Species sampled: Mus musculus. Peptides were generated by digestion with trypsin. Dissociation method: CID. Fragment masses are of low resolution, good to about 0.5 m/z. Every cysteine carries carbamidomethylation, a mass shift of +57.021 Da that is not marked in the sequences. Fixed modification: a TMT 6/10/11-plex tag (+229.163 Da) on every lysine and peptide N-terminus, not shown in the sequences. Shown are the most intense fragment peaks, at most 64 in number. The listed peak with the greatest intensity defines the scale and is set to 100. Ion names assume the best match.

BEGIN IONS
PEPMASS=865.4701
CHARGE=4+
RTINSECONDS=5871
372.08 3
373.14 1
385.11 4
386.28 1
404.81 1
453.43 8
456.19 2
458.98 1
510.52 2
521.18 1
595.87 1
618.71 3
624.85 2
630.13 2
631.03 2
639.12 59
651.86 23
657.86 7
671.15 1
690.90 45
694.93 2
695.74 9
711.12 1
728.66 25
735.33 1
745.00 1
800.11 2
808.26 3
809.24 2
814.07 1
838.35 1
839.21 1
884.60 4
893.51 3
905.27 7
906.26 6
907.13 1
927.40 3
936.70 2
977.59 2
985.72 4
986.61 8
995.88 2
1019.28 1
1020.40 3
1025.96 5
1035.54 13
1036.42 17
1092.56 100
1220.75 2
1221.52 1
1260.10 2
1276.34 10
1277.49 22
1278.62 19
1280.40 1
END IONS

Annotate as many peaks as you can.
* 385.11 = y3
* 456.19 = y4
* 808.26 = y8
* 905.27 = y9
* 453.43 = y9^2+
* 1276.34 = y12
* 639.12 = y12^2+
* 695.74 = y13^2+
* 1035.54 = b15^2+
* 1092.56 = b16^2+
* 1277.49 = b19^2+
* 386.28 = y3 13C
* 809.24 = y8 13C

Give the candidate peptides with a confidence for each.
ETVKPVEVEEGESVVLPCNPPPSAAPLR
Chance of being right: 99%

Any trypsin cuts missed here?
Count: 0.

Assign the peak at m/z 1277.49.
Peak at m/z 1277.49, assigned b19^2+: the first 19 residues (ETVKPVEVEEGESVVLPCN), charge 2+.

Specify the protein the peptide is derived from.
Neural cell adhesion molecule L1 (L1, Q9QYQ7), residues 140 to 167 (other genes whose proteins hold it: 1).

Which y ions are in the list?
y3, y4, y8, y9, y12 and y13.